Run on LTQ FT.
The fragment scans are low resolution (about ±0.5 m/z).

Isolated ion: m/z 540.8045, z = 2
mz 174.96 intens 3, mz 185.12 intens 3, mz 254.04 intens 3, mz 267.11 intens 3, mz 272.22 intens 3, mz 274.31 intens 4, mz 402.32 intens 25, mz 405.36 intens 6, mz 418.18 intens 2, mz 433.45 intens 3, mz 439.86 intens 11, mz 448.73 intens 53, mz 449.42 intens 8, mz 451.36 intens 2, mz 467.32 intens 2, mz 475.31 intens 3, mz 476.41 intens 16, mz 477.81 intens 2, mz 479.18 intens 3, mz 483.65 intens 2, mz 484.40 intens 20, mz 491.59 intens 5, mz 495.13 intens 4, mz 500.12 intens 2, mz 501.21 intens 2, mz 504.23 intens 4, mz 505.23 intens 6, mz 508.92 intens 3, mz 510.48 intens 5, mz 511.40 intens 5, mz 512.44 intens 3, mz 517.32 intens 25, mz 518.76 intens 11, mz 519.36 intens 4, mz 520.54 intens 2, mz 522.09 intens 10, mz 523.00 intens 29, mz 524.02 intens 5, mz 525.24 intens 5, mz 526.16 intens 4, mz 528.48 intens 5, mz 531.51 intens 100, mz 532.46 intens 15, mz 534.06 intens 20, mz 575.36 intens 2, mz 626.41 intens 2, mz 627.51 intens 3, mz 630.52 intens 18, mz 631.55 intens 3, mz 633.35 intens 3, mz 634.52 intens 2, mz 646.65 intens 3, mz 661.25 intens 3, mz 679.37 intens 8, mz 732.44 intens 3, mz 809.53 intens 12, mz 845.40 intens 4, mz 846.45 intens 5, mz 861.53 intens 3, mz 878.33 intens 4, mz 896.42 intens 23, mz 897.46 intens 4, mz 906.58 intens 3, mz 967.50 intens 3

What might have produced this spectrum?
#1 LASYVEK[Oxidation]VR [very high, 99%]

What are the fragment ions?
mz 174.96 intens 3 [y1], mz 185.12 intens 3 [b2], mz 254.04 intens 3 [b3-18], mz 267.11 intens 3 [unknown], mz 272.22 intens 3 [b3], mz 274.31 intens 4 [unknown], mz 402.32 intens 25 [unknown], mz 405.36 intens 6 [unknown], mz 418.18 intens 2 [y3], mz 433.45 intens 3 [unknown], mz 439.86 intens 11 [y7-18^2+], mz 448.73 intens 53 [y7^2+], mz 449.42 intens 8 [unknown], mz 451.36 intens 2 [unknown], mz 467.32 intens 2 [unknown], mz 475.31 intens 3 [unknown], mz 476.41 intens 16 [unknown], mz 477.81 intens 2 [unknown], mz 479.18 intens 3 [unknown], mz 483.65 intens 2 [unknown], mz 484.40 intens 20 [y8^2+], mz 491.59 intens 5 [unknown], mz 495.13 intens 4 [unknown], mz 500.12 intens 2 [unknown], mz 501.21 intens 2 [unknown], mz 504.23 intens 4 [unknown], mz 505.23 intens 6 [unknown], mz 508.92 intens 3 [unknown], mz 510.48 intens 5 [unknown], mz 511.40 intens 5 [unknown], mz 512.44 intens 3 [unknown], mz 517.32 intens 25 [unknown], mz 518.76 intens 11 [unknown], mz 519.36 intens 4 [unknown], mz 520.54 intens 2 [unknown], mz 522.09 intens 10 [unknown], mz 523.00 intens 29 [unknown], mz 524.02 intens 5 [unknown], mz 525.24 intens 5 [unknown], mz 526.16 intens 4 [unknown], mz 528.48 intens 5 [unknown], mz 531.51 intens 100 [precursor-18^2+], mz 532.46 intens 15 [unknown], mz 534.06 intens 20 [b5], mz 575.36 intens 2 [unknown], mz 626.41 intens 2 [unknown], mz 627.51 intens 3 [unknown], mz 630.52 intens 18 [unknown], mz 631.55 intens 3 [unknown], mz 633.35 intens 3 [unknown], mz 634.52 intens 2 [unknown], mz 646.65 intens 3 [unknown], mz 661.25 intens 3 [unknown], mz 679.37 intens 8 [unknown], mz 732.44 intens 3 [unknown], mz 809.53 intens 12 [y6], mz 845.40 intens 4 [unknown], mz 846.45 intens 5 [unknown], mz 861.53 intens 3 [unknown], mz 878.33 intens 4 [unknown], mz 896.42 intens 23 [y7], mz 897.46 intens 4 [y7 isotope], mz 906.58 intens 3 [b8], mz 967.50 intens 3 [y8]

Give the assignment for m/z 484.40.
m/z: 484.40 | Ion: y8^2+ | Description: the last 8 residues (ASYVEKVR), charge 2+